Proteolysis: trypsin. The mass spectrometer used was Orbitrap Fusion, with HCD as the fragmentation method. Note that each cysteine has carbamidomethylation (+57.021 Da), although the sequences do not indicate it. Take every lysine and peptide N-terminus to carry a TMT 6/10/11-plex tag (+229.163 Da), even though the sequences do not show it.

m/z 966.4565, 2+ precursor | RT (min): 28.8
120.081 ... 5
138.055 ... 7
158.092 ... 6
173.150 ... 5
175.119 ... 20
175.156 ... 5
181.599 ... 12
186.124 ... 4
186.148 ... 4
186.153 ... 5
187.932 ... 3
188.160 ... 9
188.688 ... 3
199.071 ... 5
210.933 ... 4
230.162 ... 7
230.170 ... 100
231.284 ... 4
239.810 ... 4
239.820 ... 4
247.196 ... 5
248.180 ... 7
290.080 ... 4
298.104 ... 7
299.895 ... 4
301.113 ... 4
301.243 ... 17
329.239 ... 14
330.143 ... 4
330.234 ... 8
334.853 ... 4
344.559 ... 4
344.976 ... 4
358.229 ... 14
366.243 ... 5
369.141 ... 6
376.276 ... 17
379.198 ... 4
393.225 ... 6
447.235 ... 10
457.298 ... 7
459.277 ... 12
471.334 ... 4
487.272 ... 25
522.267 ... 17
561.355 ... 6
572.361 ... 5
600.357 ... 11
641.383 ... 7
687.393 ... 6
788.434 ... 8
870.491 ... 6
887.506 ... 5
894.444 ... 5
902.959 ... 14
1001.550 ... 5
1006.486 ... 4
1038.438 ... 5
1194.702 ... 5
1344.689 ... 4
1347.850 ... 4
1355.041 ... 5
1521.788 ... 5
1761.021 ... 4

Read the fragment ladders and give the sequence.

Charge 2+ and m/z 966.4565 put the neutral mass of the precursor at 1930.898 Da.

In the y series, reading runs from the C-terminus and begins at water plus a proton (19.018):
y1 175.119: +156.101 = R
y3 393.225: +218.106 = tentatively A + F, order unknown
y4 522.267: +129.042 = E
From the final y ion to the full peptide (MH+): 1409.64 = residues left unassigned

b series, reading in from the N-terminus, initial value a proton (1.007):
b1 358.229: +357.222 = Q with the terminal +229.16
b2 487.272: +129.043 = E
b3 600.357: +113.085 = L/I
b4 687.393: +87.036 = S
b5 788.434: +101.041 = T
b6 887.506: +99.072 = V
b7 1001.550: +114.044 = N

b 1001.550 plus y 522.267 differs from the neutral mass plus two protons by 409.10 = residues left unassigned

Putting the steps together: QELSTVN[409.10 Da]E[218.106 Da]R. This is not a full sequence. I and L are not distinguished.

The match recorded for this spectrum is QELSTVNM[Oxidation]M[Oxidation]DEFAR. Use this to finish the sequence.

409.10 = M[Oxidation]M[Oxidation]D (calculated 409.098)
218.106 = FA (calculated 218.106)
Its calculated mass is 1930.897 Da, and the precursor gives 1930.898.

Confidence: 0.99
Peak assignments: tag ion at 230.17, b2 at 487.27, y1 at 175.12, y4 at 522.27, b1 at 358.23, a2 at 459.28, b3 at 600.36, a1 at 330.23, b5 at 788.43, b4 at 687.39, y1-NH3 at 158.09, y3 at 393.23, b6 at 887.51, immonium F at 120.08, a3 at 572.36, b7 at 1001.55